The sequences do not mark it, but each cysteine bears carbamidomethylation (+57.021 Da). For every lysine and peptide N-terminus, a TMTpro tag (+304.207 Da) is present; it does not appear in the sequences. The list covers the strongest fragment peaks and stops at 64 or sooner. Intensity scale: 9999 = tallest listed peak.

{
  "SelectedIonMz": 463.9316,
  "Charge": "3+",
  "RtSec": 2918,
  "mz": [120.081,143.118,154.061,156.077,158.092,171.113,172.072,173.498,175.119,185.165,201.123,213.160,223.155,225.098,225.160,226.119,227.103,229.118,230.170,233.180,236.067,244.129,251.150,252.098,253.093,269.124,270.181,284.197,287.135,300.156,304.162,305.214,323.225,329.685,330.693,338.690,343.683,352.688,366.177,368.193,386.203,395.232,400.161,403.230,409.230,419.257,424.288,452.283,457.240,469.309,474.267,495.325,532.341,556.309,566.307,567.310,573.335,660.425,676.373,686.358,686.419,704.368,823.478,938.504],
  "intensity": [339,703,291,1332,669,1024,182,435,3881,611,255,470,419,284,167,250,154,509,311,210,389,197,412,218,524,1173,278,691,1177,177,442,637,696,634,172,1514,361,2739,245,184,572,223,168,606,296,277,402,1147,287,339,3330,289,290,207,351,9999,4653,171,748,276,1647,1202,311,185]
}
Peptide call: FDHLVAVER
Confidence: 99%
Modifications: only the fixed ones | Molecular formula: C57[13C]7H101N15[15N]2O17 | Calculated mass: 1388.7737 Da | Precursor mass error: -0.5 ppm | Bond coverage: 8 of 8
What each peak is: F immonium (120.08), internal-VA-CO (143.12), y1-NH3 (158.09), internal-VA (171.11), y1 (175.12), internal-LV-CO (185.17), internal-VE-CO (201.12), internal-LV (213.16), internal-HL-CO (223.16), internal-DH-CO (225.10), internal-VE (229.12), internal-HL (251.15), internal-DH (253.09), internal-VAV (270.18), internal-LVA (284.20), y2-NH3 (287.14), internal-AVE (300.16), y2 (304.16), cleaved tag (305.21), b3-H2O^2 (343.68), b3^2 (352.69), internal-DHL (366.18), y3-NH3 (386.20), y3 (403.23), b4^2 (409.23), a1 (424.29), b1 (452.28), y4-NH3 (457.24), y4 (474.27), y5-NH3 (556.31), b2 (567.31), y5 (573.34), a3 (676.37), b3-H2O (686.36), y6 (686.42), b3 (704.37), y7 (823.48), y8 (938.50)

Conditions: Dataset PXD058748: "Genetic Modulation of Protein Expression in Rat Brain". The sample material stems from Rattus norvegicus. Sample conditions: material: whole brain. The enzyme used for digestion was trypsin. Peptides were fragmented with HCD and the spectra were recorded on Orbitrap Fusion.